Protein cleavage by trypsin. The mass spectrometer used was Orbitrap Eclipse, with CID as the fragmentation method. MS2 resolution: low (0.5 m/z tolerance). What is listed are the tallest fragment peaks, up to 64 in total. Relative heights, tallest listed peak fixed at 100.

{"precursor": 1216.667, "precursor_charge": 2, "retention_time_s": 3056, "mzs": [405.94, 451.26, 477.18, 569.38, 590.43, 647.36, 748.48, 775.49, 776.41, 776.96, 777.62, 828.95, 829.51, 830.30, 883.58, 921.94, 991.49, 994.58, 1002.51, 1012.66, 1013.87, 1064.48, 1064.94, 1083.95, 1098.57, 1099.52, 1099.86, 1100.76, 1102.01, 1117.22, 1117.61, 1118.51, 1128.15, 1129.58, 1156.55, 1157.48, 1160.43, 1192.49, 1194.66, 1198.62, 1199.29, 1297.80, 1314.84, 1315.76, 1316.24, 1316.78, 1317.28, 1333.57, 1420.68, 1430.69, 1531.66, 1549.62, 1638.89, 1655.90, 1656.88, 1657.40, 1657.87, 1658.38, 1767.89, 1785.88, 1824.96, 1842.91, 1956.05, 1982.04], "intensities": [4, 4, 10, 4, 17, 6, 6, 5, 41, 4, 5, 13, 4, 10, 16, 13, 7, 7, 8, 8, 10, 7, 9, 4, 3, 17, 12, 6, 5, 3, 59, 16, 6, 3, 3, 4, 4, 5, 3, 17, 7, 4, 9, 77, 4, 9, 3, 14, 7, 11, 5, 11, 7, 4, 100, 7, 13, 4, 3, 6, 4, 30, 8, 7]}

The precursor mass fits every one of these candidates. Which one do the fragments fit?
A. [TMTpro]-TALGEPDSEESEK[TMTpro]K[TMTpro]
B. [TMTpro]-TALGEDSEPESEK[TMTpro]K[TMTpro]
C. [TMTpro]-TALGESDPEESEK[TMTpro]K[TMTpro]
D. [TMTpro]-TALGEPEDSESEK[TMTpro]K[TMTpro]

Candidate D, [TMTpro]-TALGEPEDSESEK[TMTpro]K[TMTpro]. Series b and y, matched ions: 21 for A, 21 for B, 21 for C and 25 for D.

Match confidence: 99%
Fragment annotation: 451.26 [y1]; 477.18 [b2]; 590.43 [b3]; 647.36 [b4]; 748.48 [a5]; 776.41 [b5]; 828.95 [y9^2]; 883.58 [y2]; 921.94 [y11^2]; 991.49 [b13^2]; 994.58 [y3-H2O]; 1002.51 [b7]; 1012.66 [y3]; 1013.87 [y13^2]; 1099.86 [y4]; 1100.76 [y4 M+1]; 1117.61 [b8]; 1118.51 [b8 M+1]; 1297.80 [y6-H2O]; 1315.76 [y6]; 1333.57 [b10]; 1420.68 [b11]; 1430.69 [y7]; 1531.66 [b12-H2O]; 1549.62 [b12]; 1638.89 [y9-H2O]; 1656.88 [y9]; 1767.89 [y10-H2O]; 1785.88 [y10]; 1824.96 [y11-H2O]; 1842.91 [y11]; 1956.05 [y12]; 1982.04 [b13]